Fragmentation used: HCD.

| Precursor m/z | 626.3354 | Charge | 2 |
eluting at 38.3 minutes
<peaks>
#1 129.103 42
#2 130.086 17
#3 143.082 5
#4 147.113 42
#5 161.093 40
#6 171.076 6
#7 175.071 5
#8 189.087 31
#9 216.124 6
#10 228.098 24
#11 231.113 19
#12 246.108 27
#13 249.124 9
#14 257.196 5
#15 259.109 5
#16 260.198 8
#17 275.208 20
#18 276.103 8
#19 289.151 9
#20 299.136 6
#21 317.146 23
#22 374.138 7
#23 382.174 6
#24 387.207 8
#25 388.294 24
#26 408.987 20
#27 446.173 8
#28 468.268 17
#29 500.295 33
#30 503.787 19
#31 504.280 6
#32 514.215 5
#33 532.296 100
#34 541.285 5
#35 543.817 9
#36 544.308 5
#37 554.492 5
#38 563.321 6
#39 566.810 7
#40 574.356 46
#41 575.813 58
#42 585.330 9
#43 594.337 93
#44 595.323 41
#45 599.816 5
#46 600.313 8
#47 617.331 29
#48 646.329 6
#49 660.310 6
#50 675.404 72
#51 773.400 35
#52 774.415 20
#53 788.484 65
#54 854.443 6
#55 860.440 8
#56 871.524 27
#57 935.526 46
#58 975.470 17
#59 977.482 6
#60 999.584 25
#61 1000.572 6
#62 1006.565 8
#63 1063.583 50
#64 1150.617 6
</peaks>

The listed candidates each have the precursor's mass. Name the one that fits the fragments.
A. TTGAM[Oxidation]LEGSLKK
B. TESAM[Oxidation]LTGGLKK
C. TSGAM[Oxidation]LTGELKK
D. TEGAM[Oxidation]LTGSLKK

Answer: C (TSGAM[Oxidation]LTGELKK).

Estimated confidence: 0.99
Marked peaks: y(1)+ at 147.113, y(2)+ at 275.208, y(3)+ at 388.294, y(5)+ at 574.356, y(6)+ at 675.404, y(7)+ at 788.484, y(8)+ at 935.526, y(8)++ at 468.268, y(9)+ at 1006.565, y(9)++ at 503.787, y(10)+ at 1063.583, y(10)++ at 532.296, y(11)+ at 1150.617, y(11)++ at 575.813, b(2)+ at 189.087, b(3)+ at 246.108, b(4)+ at 317.146, y(1)-H2O+ at 129.103, y(1)-NH3+ at 130.086, y(2)-H2O+ at 257.196, y(8)-CH4SO+ at 871.524, y(10)-CH4SO+ at 999.584, y(10)-CH4SO++ at 500.295, y(11)-CH4SO++ at 543.817, y(11)-H2O++ at 566.810, b(2)-H2O+ at 171.076, b(3)-H2O+ at 228.098, b(4)-H2O+ at 299.136, b(5)-H2O+ at 446.173, b(7)-H2O+ at 660.310, a(2)+ at 161.093, a(4)+ at 289.151, prec-CH4SO++ at 594.337, prec-H2O++ at 617.331, int. GAM[Oxidation] at 276.103